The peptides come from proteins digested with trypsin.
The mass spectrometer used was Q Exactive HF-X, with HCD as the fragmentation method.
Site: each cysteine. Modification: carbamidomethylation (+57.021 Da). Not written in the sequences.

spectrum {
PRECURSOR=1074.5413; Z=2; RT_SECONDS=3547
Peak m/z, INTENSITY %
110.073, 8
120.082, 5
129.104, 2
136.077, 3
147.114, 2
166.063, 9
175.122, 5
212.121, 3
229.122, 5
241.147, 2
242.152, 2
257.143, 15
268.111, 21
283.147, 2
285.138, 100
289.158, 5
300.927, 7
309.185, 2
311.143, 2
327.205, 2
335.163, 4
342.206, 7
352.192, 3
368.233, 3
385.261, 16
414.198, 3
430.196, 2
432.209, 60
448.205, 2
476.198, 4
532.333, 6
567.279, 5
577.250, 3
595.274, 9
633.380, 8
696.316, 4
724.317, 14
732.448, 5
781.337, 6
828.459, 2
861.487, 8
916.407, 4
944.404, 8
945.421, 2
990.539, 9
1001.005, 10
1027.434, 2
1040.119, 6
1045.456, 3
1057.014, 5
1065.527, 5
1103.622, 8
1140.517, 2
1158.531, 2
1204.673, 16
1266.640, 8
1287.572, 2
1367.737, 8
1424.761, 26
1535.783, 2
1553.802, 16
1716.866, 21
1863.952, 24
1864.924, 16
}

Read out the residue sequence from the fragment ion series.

At charge 2+, a precursor m/z of 1074.5413 gives a neutral mass of 2147.068 Da.

y series, read from the C-terminus, beginning at water plus a proton (19.018):
y1 175.122: +156.104 = R
y3 385.261: +210.139 = maybe L/I + P; order not shown
y4 532.333: +147.072 = F
y5 633.380: +101.047 = T
y6 732.448: +99.068 = V
y7 861.487: +129.039 = E
y8 990.539: +129.052 = E
y9 1103.622: +113.083 = L/I
y10 1204.673: +101.051 = T
y11 1367.737: +163.064 = Y
y12 1424.761: +57.024 = G
y13 1553.802: +129.041 = E
y14 1716.866: +163.064 = Y
y15 1863.952: +147.086 = F
From the final y ion to the whole peptide (MH+): 284.12 = maybe F + H; order not shown

The b-ion series, read from the N-terminus, with a start of 1.007 (one proton):
b2 285.138: +284.131 = maybe F + H; order not shown
b3 432.209: +147.071 = F
b4 595.274: +163.065 = Y
b5 724.317: +129.043 = E
b6 781.337: +57.020 = G
b7 944.404: +163.067 = Y
b8 1045.456: +101.052 = T
b9 1158.531: +113.075 = L/I

Reading, N- to C-terminus: [284.131]FYEGYTLEEVTF[210.139]R (unresolved stretches are given as masses). Leu and Ile weigh the same, so both are written L.

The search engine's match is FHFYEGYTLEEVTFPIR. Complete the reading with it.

284.131: FH, 284.127 by calculation
210.139: PI, 210.137 by calculation
The whole peptide comes to 2147.036 Da, against 2147.068 measured.

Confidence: 0.99
Annotation:
y1: 175.12
y3: 385.26
y4: 532.33
y5: 633.38
y6: 732.45
y7: 861.49
y8: 990.54
y9: 1103.62
y10: 1204.67
y11: 1367.74
y12: 1424.76
y13: 1553.80
y14: 1716.87
y15: 1863.95
y16++: 1001.01
b2: 285.14
b3: 432.21
b4: 595.27
b5: 724.32
b6: 781.34
b7: 944.40
b8: 1045.46
b9: 1158.53
y3-NH3: 368.23
y13-H2O: 1535.78
b3-H2O: 414.20
b8-H2O: 1027.43
a2: 257.14
a4: 567.28
a7: 916.41
precursor-H2O++: 1065.53
EV internal: 229.12
FY-CO internal: 283.15
FY internal: 311.14
HFY internal: 448.21
HFYE internal: 577.25
H immonium: 110.07
F immonium: 120.08
Y immonium: 136.08